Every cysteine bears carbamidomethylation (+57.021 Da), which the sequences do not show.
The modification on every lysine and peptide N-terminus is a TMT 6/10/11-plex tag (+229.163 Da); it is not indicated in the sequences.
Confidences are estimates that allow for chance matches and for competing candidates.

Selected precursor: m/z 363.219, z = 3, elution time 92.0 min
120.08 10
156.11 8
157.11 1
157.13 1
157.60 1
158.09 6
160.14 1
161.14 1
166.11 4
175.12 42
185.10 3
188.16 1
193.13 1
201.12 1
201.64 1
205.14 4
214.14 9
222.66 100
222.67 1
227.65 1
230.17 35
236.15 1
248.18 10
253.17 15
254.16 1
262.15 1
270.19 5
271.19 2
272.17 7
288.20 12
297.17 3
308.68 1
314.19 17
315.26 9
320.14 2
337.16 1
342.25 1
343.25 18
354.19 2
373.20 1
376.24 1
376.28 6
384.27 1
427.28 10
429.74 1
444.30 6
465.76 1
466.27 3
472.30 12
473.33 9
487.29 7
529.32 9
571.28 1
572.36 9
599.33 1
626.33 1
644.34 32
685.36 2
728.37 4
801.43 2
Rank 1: LEGDLRR, probability 0.99
Modified residues: only the fixed ones | Elemental formula: C43[13C]4H83N14[15N]O14 | Calculated monoisotopic mass: 1086.6348 Da | Intensity explained: 70% | From protein: G patch domain-containing protein 11 (GPATCH11, Q8N954) | Organism: Homo sapiens | Neutral mass: 1086.635 Da
Peak labels:
120.08 10 ?
156.11 8 ?
157.11 1 y1-H2O
157.13 1 ?
157.60 1 y2-NH3^2+
158.09 6 y1-NH3
160.14 1 ?
161.14 1 ?
166.11 4 y2^2+
175.12 42 y1
185.10 3 ?
188.16 1 ?
193.13 1 ?
201.12 1 ?
201.64 1 ?
205.14 4 ?
214.14 9 y3-NH3^2+
222.66 100 y3^2+
222.67 1 ?
227.65 1 ?
230.17 35 whole tag
236.15 1 ?
248.18 10 ?
253.17 15 ?
254.16 1 ?
262.15 1 ?
270.19 5 int. LR
271.19 2 ?
272.17 7 ?
288.20 12 ?
297.17 3 ?
308.68 1 y5^2+
314.19 17 y2-NH3
315.26 9 a1
320.14 2 ?
337.16 1 ?
342.25 1 ?
343.25 18 b1
354.19 2 ?
373.20 1 y6^2+
376.24 1 ?
376.28 6 ?
384.27 1 ?
427.28 10 y3-NH3
429.74 1 ?
444.30 6 y3
465.76 1 ?
466.27 3 ?
472.30 12 b2
473.33 9 ?
487.29 7 ?
529.32 9 b3
571.28 1 ?
572.36 9 ?
599.33 1 y5-NH3
626.33 1 b4-H2O
644.34 32 b4
685.36 2 ?
728.37 4 y6-NH3
801.43 2 ?

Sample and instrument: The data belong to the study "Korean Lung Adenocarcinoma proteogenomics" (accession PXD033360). The specimen is from Homo sapiens. Recorded for this sample: material: lung tissue; clinical group: never-smoker lung adenocarcinoma without EGFR or ALK alteration; extract: tryptic peptides, high-pH reversed-phase fraction, global proteome; fraction: 7. Enzymatic digestion was performed using trypsin. The instrument in this experiment was Q Exactive; ions were fragmented by HCD.